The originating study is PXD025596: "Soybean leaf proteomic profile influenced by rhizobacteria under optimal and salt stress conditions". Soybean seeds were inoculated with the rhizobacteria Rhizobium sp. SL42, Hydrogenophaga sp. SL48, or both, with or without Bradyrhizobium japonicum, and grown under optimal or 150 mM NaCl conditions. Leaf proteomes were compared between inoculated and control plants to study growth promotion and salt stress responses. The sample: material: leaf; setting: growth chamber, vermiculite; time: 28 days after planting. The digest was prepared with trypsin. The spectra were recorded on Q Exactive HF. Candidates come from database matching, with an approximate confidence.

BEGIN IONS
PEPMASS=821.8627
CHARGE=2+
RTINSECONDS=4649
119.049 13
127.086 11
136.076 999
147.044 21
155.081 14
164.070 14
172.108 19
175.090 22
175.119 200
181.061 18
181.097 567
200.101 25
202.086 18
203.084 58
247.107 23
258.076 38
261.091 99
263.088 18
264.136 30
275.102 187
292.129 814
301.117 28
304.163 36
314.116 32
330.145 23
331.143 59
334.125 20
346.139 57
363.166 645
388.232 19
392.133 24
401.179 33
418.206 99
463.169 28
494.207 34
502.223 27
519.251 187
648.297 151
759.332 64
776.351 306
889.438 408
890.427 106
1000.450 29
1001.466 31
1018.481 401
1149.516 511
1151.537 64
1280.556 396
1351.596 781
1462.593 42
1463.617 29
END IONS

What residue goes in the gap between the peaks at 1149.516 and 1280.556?
With a residue mass of 131.040, methionine (M) matches the gap of 131.040.

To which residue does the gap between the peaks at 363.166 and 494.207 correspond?
A difference of 131.041 is observed; it matches methionine (M), residue mass 131.040.

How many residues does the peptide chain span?
Residue count: 13.

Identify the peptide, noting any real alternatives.
#1 YQAMMELQETNER, 99%

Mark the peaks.
immonium Y (136.076) | int(QA-CO) (172.108) | int(AM-CO) (175.090) | y1 (175.119) | int(QA) (200.101) | int(AM) (203.084) | int(ME) (261.091) | int(MM) (263.088) | a2 (264.136) | b2-NH3 (275.102) | b2 (292.129) | y2 (304.163) | int(QAM) (331.143) | int(AMM) (334.125) | b3-NH3 (346.139) | b3 (363.166) | int(MME) (392.133) | y3-NH3 (401.179) | y3 (418.206) | int(AMME) (463.169) | b4 (494.207) | y4-NH3 (502.223) | y4 (519.251) | y5 (648.297) | y6-NH3 (759.332) | y6 (776.351) | y7 (889.438) | y8 (1018.481) | y9 (1149.516) | y10 (1280.556) | y11 (1351.596)

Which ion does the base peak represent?
m/z 136.076 is due to immonium Y, that is, the immonium ion of tyrosine.

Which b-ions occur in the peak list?
b2, b3 and b4.